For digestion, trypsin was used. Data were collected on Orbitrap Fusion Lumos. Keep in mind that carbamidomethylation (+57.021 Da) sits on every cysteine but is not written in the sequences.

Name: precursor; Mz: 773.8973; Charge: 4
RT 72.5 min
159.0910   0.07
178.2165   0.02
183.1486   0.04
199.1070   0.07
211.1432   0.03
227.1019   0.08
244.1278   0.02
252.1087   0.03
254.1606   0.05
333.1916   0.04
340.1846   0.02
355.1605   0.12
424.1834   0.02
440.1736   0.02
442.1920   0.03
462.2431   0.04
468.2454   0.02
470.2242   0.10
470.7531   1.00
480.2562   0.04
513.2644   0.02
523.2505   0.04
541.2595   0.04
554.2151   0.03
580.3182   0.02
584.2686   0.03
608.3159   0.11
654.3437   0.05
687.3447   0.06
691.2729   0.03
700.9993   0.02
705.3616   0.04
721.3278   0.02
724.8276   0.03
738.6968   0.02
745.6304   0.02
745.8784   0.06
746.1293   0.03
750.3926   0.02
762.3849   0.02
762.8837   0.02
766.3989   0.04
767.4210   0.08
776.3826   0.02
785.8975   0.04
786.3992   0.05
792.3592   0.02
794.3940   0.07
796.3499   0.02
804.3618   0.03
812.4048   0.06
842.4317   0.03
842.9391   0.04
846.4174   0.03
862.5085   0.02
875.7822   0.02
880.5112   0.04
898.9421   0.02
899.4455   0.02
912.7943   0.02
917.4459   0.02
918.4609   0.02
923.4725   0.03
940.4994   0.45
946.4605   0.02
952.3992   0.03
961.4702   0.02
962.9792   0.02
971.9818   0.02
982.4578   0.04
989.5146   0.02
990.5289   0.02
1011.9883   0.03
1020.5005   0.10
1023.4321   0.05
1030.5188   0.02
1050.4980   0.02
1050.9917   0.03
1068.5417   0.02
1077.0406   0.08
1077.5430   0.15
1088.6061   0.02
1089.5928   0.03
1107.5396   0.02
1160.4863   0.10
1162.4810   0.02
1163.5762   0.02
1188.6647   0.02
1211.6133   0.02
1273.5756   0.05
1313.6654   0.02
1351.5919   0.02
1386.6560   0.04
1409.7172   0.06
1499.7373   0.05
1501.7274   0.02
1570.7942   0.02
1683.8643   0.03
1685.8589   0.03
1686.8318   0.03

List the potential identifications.
IPEQSVLLLHACAHNPTGVDPRPEQWK [confident]

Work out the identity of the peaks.
imm. W	159.0910
a_2	183.1486
internal PT	199.1070
b_2	211.1432
internal PE	227.1019
internal HN	252.1087
internal PR	254.1606
y_2	333.1916
b_3	340.1846
internal PEQ	355.1605
internal HACA	440.1736
internal PEQS	442.1920
y_7-NH3++	462.2431
b_4	468.2454
internal PTGVD	470.2242
y_7++	470.7531
internal PRPE	480.2562
internal PEQSV	541.2595
internal PRPEQ	608.3159
b_6	654.3437
y_5	687.3447
y_12++	705.3616
y_26++++	745.6304
y_26++++ isotope	745.8784
y_26++++ 2nd isotope	746.1293
b_7-NH3	750.3926
y_13++	762.3849
y_13++ isotope	762.8837
b_7	767.4210
internal PRPEQW	794.3940
b_15++	842.4317
b_15++ isotope	842.9391
b_8-H2O	862.5085
y_23+++	875.7822
b_8	880.5112
y_24+++	918.4609
y_7-NH3	923.4725
y_7	940.4994
y_25+++	961.4702
y_18++	1050.4980
y_18++ isotope	1050.9917
b_20-NH3++	1068.5417
b_20++	1077.0406
b_20++ isotope	1077.5430
y_20++	1163.5762
y_10	1211.6133
y_12	1409.7172
b_15	1683.8643